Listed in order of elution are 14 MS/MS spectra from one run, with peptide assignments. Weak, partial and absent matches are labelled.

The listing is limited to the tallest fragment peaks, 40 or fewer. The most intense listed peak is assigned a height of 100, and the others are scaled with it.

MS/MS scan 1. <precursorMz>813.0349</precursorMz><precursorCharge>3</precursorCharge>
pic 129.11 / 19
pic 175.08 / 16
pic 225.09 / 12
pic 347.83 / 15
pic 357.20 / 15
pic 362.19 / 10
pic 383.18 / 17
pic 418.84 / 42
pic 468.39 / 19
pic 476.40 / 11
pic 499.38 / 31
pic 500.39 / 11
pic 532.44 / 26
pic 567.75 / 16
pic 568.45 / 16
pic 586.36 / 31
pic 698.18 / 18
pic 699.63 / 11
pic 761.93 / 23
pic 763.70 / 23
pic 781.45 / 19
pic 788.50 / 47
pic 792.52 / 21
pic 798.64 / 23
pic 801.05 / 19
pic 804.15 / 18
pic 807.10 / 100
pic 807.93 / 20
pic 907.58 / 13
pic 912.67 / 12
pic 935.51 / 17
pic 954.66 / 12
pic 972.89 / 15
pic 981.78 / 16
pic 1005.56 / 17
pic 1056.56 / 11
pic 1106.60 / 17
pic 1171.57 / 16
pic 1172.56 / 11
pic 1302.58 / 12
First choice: HSGGHFAAAVQAMDCETHSPQVR via the M+1 peak - 0.90
Calculated monoisotopic mass: 2435.0859 Da
Protein's organism: Mus musculus
Assignments: y1 = 175.08, b2 = 225.09, b7(2+) = 347.83, y6(2+) = 362.19, b8(2+) = 383.18, b9(2+) = 418.84, b10(2+) = 468.39, b5 = 476.40, y4 = 499.38, y4 M+1 = 500.39, b11(2+) = 532.44, b12(2+) = 567.75, y5 = 586.36, y14(2+) = 801.05, y17(2+) = 907.58, b10 = 935.51, y9 = 1056.56, y21(2+) = 1106.60, y10 = 1171.57, y10 M+1 = 1172.56, y11 = 1302.58

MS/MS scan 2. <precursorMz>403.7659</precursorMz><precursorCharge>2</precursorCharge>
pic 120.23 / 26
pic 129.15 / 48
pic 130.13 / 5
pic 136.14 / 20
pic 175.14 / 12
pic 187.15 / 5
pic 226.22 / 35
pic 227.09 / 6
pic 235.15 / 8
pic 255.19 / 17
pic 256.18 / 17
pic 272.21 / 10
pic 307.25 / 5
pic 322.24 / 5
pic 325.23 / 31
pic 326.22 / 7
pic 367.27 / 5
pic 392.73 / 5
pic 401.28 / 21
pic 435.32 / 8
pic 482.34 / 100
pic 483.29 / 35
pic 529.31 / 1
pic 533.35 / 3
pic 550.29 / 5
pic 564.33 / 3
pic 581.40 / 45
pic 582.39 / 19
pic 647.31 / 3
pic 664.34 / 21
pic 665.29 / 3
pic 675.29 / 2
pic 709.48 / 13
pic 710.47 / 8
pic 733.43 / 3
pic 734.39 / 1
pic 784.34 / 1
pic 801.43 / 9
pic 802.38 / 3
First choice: PKVPLPR - 0.99
Calculated monoisotopic mass: 805.5174 Da
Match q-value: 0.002
Protein's organism: Mus musculus
Peptide ends: one end was not made by the enzyme
Assignments: y1 = 175.14, b2 = 226.22, y2-NH3 = 255.19, y2 = 272.21, b3-H2O = 307.25, b3 = 325.23, y3-H2O = 367.27, y4 = 482.34, y4 M+1 = 483.29, y5-NH3 = 564.33, y5 = 581.40, y5 M+1 = 582.39, y6 = 709.48

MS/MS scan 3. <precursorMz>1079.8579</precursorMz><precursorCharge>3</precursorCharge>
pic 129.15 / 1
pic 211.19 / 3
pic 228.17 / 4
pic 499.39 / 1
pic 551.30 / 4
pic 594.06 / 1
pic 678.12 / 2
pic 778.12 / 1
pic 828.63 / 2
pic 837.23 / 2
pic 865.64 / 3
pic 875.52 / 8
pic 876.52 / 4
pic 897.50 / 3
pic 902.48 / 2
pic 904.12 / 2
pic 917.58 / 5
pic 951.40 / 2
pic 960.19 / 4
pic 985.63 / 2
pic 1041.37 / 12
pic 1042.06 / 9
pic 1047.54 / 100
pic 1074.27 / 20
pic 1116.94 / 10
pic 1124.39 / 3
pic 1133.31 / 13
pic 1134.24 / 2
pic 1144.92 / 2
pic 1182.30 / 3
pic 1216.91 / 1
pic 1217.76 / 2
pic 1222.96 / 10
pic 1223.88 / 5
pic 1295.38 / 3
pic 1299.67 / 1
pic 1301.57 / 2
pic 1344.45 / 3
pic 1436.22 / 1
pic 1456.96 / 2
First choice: ARPPEPRPPSTPAPPVRDSCSS[+79.9663]PPSLNYGK - 0.70; or ARPPEPRPPSTPAPPVRDSCS[+79.9663]SPPSLNYGK - 0.10; or ARPPEPRPPSTPAPPVRDS[+79.9663]CSSPPSLNYGK - 0.05
Protein's organism: Mus musculus
Assignments for the first candidate: b2-NH3 = 211.19, b2 = 228.17, b5 = 551.30, y8 = 875.52, y8 M+1 = 876.52, b18(2+) = 960.19, parent-H3PO4(3+) = 1047.54, parent-H2O(3+) = 1074.27, b22-H3PO4(2+) = 1133.31, y25-H3PO4(2+) = 1295.38, y25(2+) = 1344.45

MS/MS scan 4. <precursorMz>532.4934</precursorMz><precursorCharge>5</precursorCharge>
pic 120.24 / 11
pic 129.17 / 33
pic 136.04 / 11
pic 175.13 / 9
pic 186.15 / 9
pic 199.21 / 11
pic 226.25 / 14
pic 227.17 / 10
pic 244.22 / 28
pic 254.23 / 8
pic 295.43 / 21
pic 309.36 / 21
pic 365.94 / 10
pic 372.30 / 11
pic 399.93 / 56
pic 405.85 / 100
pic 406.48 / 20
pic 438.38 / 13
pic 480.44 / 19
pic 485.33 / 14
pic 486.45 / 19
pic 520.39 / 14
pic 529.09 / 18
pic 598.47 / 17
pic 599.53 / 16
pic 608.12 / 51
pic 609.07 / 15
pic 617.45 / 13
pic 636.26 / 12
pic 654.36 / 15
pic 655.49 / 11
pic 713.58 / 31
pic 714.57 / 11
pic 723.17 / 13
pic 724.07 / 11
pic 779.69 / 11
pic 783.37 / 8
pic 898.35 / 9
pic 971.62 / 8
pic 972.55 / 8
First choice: QGLRESEDGQIDDPRILHLIKPK via the M+1 peak - 0.85
Calculated monoisotopic mass: 2656.4297 Da
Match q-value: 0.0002
Protein's organism: Mus musculus
Assignments: y1-H2O = 129.17, b2 = 186.15, y2-H2O = 226.25, y2 = 244.22, y3 = 372.30, y4 = 485.33, y13(3+) = 520.39, parent-H2O(5+) = 529.09, y5 = 598.47, b6-NH3 = 654.36, b13-H2O(2+) = 713.58, y12(2+) = 723.17, y13(2+) = 779.69, b7-NH3 = 783.37, b8-NH3 = 898.35, b9 = 972.55

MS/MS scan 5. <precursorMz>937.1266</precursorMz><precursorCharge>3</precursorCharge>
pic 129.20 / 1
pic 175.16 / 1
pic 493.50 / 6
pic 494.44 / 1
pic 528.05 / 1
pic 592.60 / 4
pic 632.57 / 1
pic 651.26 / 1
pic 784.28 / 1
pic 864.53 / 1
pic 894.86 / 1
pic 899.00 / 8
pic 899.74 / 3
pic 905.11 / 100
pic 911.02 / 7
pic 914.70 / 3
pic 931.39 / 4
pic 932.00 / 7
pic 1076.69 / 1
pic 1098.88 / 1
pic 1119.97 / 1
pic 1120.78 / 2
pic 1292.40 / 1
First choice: RISHSLYSGIEGLDES[+79.9663]PTRNAALSR - 0.70; or RISHSLYSGIEGLDESPTRNAALS[+79.9663]R - 0.05
Assignments for the first candidate: y1 = 175.16, y9(2+) = 493.50, y11-H3PO4(2+) = 592.60, parent-H2O(3+) = 931.39

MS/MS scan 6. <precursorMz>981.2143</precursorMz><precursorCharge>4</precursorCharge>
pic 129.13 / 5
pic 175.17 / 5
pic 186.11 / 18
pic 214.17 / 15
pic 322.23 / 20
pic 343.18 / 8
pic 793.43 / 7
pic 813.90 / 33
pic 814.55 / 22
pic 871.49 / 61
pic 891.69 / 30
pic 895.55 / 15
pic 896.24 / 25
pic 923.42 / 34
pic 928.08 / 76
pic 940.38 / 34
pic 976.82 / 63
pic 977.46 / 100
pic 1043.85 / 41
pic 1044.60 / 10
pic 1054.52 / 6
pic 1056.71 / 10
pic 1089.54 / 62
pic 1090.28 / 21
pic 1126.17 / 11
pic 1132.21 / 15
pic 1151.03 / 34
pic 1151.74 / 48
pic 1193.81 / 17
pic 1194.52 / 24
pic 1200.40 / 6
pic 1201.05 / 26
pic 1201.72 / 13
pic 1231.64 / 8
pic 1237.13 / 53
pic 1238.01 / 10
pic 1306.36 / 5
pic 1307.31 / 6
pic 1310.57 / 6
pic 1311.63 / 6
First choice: NVEQGQHFLAADGDATRPNSSWTFTQRPTEQEFR via the M+1 peak - 0.85
Calculated monoisotopic mass: 3919.8262 Da
Protein's organism: Mus musculus
Assignments: y1 = 175.17, a2 = 186.11, b2 = 214.17, y2 = 322.23, b3 = 343.18, b7 = 793.43, y20(3+) = 813.90, y22(3+) = 871.49, b8-NH3 = 923.42, b8 = 940.38, parent-H2O(4+) = 976.82, y27(3+) = 1043.85, y28(3+) or b21-H2O(2+) = 1089.54, y29(3+) = 1132.21, y30(3+) = 1151.03, y31(3+) = 1193.81, b32(3+) = 1201.05, y22(2+) = 1306.36, b12 = 1310.57, b12 M+1 = 1311.63

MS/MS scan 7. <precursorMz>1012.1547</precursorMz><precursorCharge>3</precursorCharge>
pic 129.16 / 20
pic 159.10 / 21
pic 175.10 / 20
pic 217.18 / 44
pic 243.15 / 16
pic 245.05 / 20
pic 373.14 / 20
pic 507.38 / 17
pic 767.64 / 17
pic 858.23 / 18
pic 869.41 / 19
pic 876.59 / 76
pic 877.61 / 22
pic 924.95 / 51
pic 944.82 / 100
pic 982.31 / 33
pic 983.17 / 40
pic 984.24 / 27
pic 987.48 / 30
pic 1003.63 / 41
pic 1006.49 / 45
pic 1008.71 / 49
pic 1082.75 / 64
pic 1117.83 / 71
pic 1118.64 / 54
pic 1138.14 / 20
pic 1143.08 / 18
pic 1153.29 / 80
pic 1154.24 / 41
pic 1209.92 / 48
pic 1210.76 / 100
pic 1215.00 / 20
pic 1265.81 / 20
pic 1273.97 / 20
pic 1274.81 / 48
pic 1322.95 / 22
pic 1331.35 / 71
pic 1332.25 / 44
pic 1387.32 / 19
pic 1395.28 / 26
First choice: MIQNQNAAFQPNQYQ[+0.9840]MLGGPGGYPPRR - 0.20; or MIQNQNAAFQPN[+0.9840]QYQMLGGPGGYPPRR - 0.20; or MIQNQNAAFQPNQ[+0.9840]YQMLGGPGGYPPRR - 0.20; or MIQNQNAAFQ[+0.9840]PNQYQMLGGPGGYPPRR - 0.10
Assignments for the first candidate: y1 = 175.10, a2 = 217.18, b2 = 245.05, b3 = 373.14, y10(2+) or y4-H2O = 507.38, y17(2+) = 944.82, parent-H2O(3+) = 1006.49, y18(2+) = 1008.71, y19(2+) = 1082.75, y20(2+) = 1117.83, y21(2+) = 1153.29, y22(2+) = 1210.76, y23(2+) = 1274.81, y24(2+) = 1331.35

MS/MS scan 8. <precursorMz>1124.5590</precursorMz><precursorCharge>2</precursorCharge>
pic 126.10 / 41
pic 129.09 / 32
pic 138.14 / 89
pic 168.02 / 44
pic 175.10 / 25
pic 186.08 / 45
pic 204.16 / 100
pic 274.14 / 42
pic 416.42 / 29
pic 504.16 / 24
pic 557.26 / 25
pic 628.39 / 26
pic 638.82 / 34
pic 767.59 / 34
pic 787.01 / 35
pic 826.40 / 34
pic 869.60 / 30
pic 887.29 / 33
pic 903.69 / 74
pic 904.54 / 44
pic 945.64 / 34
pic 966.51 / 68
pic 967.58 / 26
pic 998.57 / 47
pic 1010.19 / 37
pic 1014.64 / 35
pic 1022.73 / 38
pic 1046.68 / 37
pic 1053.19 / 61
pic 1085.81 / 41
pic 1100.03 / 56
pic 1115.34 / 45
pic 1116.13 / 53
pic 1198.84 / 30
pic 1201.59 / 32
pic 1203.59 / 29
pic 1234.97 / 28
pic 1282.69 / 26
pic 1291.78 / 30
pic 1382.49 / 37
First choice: KGSMTMSCPWATPQLPDKLR via the M+1 peak - 0.90
Calculated monoisotopic mass: 2246.1010 Da
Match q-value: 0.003
Protein's organism: Mus musculus
Assignments: b2-H2O = 168.02, y1 = 175.10, b2 = 186.08, y3 = 416.42, y5 = 628.39, b8 = 826.40, y7 = 869.60, y8 = 966.51, y8 M+1 = 967.58, parent-H2O(2+) = 1115.34

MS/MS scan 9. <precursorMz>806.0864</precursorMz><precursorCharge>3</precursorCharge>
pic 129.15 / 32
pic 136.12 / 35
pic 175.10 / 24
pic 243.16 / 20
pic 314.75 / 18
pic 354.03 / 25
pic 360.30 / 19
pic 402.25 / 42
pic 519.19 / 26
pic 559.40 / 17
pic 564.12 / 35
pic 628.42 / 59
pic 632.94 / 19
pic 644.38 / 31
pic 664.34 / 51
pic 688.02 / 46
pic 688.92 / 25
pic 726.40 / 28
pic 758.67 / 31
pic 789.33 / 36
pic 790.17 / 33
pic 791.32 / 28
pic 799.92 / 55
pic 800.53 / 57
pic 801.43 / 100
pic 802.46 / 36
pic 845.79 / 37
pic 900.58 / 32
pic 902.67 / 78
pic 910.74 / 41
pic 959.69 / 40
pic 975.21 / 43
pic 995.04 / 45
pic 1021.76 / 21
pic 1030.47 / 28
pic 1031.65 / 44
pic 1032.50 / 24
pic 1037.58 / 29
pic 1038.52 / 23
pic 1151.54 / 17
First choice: KNAIWLSTIHHDQPM[+15.9949]KPLDR - 0.45
Assignments: y1 = 175.10, b2 = 243.16, y5(2+) = 314.75, y5 = 628.42, y16(3+) = 664.34, b6 = 726.40, y14(2+) = 845.79, y15(2+) = 902.67

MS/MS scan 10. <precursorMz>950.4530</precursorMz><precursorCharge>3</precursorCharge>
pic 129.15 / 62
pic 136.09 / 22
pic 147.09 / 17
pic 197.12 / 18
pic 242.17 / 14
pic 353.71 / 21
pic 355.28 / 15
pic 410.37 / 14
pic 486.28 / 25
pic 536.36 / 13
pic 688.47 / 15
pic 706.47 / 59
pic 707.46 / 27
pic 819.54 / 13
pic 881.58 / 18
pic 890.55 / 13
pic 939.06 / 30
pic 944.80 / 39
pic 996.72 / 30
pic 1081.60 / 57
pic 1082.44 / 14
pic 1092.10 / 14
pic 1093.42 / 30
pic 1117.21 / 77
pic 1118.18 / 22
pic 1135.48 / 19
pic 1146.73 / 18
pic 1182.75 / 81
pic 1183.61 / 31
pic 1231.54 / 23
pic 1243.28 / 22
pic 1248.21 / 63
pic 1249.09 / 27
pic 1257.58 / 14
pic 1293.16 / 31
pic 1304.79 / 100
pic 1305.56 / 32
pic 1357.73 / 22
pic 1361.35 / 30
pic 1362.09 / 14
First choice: KLLMM[+15.9949]AGID[-18.0106]DCYTSARGCTATLGNFAK - 0.10; or KLLMM[+15.9949]AGIDD[-18.0106]CYTSARGCTATLGNFAK - 0.10; or KLLMM[+15.9949]AGIDDCYTS[-18.0106]ARGCTATLGNFAK - 0.10; or KLLMM[+15.9949]AGIDDCYT[-18.0106]SARGCTATLGNFAK - 0.05
Assignments for the first candidate: y1-H2O = 129.15, imm Y = 136.09, y1 = 147.09, b2 = 242.17, b3 = 355.28, b4 = 486.28, y5 = 536.36, parent-H2O(3+) = 944.80, b21-H2O(2+) = 1092.10, y23(2+) = 1182.75, b24(2+) = 1243.28, y24(2+) = 1248.21, y25(2+) = 1304.79, y26(2+) = 1361.35

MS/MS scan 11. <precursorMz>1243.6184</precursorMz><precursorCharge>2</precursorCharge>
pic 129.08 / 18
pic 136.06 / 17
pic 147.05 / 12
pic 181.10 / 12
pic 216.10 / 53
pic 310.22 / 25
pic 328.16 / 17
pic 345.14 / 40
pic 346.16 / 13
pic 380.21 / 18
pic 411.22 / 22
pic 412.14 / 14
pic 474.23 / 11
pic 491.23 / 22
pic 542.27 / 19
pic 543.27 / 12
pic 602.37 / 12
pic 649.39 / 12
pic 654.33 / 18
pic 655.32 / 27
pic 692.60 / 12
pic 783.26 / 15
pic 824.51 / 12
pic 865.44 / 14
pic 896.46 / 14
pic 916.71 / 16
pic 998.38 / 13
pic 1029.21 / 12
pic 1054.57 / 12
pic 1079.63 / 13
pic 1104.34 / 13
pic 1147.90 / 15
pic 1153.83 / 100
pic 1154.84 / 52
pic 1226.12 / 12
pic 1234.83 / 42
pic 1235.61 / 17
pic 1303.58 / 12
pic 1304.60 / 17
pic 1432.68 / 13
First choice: FSQQYSTIVKDYELQLMTYK via the M+1 peak - 0.85
Calculated monoisotopic mass: 2484.2247 Da
Protein's organism: Mus musculus
Assignments: y1-H2O = 129.08, imm Y = 136.06, y1 = 147.05, y2 = 310.22, b3-H2O = 345.14, y3 = 411.22, b4-NH3 = 474.23, b4 = 491.23, y4 = 542.27, b11(2+) = 649.39, b5 = 654.33, y5 = 655.32, y6 = 783.26, y7 = 896.46, y15(2+) = 916.71, b9 = 1054.57, y10 = 1303.58, a12 = 1432.68

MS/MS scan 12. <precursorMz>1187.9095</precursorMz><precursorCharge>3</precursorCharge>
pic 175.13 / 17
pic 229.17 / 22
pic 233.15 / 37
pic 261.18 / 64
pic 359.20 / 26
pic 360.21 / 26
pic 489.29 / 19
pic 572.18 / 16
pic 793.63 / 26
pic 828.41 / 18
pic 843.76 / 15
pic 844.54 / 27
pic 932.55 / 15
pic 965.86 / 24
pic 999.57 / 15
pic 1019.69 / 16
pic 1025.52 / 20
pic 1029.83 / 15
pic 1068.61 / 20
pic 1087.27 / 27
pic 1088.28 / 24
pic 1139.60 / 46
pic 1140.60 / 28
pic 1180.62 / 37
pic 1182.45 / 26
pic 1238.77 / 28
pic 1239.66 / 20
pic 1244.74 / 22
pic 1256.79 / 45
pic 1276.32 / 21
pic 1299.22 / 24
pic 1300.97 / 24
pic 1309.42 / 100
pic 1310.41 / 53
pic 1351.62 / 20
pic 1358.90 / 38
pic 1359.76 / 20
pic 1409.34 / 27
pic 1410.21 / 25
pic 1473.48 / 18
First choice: no confident match

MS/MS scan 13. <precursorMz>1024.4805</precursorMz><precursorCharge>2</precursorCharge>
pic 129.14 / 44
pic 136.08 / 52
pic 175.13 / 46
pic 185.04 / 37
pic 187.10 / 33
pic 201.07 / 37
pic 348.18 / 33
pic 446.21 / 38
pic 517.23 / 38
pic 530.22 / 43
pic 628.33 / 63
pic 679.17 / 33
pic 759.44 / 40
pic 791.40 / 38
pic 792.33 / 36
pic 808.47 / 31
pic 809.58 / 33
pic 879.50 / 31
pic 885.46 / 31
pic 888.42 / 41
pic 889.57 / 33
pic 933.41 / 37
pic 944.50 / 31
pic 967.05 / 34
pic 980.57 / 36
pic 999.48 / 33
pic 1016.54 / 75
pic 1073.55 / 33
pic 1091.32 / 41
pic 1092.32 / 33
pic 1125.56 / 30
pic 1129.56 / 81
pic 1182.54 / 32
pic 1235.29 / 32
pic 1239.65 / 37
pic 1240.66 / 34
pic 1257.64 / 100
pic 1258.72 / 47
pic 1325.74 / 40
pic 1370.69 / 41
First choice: AERGVHAGSGGSSSSSSNGSIR via the M+1 peak - 0.80
Assignments: y1 = 175.13, b2 = 201.07, y12 = 1125.56, y13 = 1182.54

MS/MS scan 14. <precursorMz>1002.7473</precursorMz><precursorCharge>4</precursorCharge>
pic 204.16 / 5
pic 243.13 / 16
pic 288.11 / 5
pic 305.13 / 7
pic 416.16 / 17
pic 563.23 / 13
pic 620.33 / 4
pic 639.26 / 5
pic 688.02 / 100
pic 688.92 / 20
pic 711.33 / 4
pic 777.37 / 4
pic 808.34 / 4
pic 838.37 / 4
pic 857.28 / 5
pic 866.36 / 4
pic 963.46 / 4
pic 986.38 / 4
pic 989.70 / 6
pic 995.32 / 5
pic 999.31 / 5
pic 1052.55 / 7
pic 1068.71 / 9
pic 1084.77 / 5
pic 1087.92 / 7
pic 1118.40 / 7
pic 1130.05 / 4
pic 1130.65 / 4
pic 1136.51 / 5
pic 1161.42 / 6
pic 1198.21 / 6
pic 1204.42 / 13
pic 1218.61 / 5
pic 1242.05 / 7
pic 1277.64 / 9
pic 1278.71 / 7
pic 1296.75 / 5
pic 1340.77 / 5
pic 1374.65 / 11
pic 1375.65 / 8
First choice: [+43.0058]-MNQFGPSALINLSSFSSVKPEPASTPPQGSMANSTTVGK - 0.30
Assignments: y2 = 204.16, y13(2+) = 639.26, y14(2+) = 688.02, y11 = 1052.55, y32(3+) = 1068.71, y13 = 1277.64, y13 M+1 = 1278.71, y26(2+) = 1296.75, y14 = 1374.65, y14 M+1 = 1375.65

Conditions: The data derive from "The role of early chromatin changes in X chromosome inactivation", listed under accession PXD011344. Species of origin: Mus musculus. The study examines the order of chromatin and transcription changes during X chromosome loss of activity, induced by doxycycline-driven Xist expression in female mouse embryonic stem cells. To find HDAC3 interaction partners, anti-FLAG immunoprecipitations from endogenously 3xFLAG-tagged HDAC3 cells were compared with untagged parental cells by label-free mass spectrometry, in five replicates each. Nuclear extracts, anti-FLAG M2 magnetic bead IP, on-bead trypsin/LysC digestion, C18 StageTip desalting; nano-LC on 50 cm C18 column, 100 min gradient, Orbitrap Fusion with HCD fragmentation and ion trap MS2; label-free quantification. Conditions of this sample: strain: TX1072 female embryonic stem cell line or derived clone; material: embryonic stem cell nuclear extract; extract: anti-FLAG immunoprecipitation, on-bead digest. Digestion of the proteins employed trypsin. Mass spectrometer Orbitrap Fusion, fragmentation HCD. Fragment masses are of low resolution, good to about 0.5 m/z.